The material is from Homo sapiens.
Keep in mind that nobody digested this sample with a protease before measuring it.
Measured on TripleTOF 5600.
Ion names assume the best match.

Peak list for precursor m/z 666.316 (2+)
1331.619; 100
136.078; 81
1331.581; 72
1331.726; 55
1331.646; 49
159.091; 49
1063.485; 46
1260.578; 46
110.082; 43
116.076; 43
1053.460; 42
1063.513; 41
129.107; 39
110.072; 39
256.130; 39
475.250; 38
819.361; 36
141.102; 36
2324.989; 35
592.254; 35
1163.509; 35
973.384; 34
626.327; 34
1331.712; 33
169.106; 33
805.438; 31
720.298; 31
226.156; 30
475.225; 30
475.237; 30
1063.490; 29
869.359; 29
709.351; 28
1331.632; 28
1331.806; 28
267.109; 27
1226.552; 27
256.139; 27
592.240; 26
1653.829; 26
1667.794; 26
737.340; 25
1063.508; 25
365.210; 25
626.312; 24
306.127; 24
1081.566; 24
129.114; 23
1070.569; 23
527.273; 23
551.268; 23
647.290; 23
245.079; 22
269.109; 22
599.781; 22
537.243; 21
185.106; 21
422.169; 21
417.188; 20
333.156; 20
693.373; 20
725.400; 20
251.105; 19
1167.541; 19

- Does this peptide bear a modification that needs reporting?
  No, there is none to report.

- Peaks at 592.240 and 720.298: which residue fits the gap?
  The match is glutamine (Q): gap 128.058, residue mass 128.059.

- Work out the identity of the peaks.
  [(269.11, "y_2"), (592.24, "y_5"), (720.30, "y_6"), (819.36, "y_7"), (1163.51, "y_10"), (1260.58, "y_11"), (256.13, "b_3"), (1063.49, "b_10"), (1226.55, "b_11"), (251.11, "y_2-H2O"), (141.10, "a_2"), (1331.58, "parent"), (551.27, "internal WVQH"), (110.07, "imm H"), (136.08, "imm Y"), (159.09, "imm W")]

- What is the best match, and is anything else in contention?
  APSAWVQHADYS, good

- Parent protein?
  Immunoglobulin superfamily member 8 (IGSF8, Q969P0), residues 545 to 556.